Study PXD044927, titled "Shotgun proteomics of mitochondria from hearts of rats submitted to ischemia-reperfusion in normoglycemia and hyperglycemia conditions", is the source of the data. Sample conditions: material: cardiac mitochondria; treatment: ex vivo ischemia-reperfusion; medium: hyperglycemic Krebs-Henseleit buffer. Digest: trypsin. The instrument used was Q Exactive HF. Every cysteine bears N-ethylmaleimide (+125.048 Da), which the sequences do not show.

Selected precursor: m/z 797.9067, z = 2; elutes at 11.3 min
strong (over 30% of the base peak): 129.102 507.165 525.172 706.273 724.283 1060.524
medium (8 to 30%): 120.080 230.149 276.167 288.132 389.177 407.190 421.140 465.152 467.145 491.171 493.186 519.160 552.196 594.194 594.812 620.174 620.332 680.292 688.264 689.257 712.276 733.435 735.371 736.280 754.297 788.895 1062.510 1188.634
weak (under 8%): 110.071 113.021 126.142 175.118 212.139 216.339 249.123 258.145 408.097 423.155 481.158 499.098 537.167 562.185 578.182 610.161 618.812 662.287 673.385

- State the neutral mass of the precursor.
  Evaluating 2 × (m/z − 1.00728) gives 1593.799 Da.

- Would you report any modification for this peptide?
  Nope.

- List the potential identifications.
  GTFTKPVEDSKETR
Certainty: 99%

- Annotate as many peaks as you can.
    1060.524 y9+
  120.080 imm. F
  407.190 b4+
  276.167 y2+
  620.332 y5+
  288.132 b3-H2O+
  594.812 y10++
  1062.510 b10+
  788.895 p-H2O++
  1188.634 y10+
  389.177 b4-H2O+
  735.371 y6+
  175.118 y1+

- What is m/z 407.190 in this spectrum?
  Ion: b4+. m/z: 407.190. Corresponds to the first 4 residues (GTFT), charge 1+.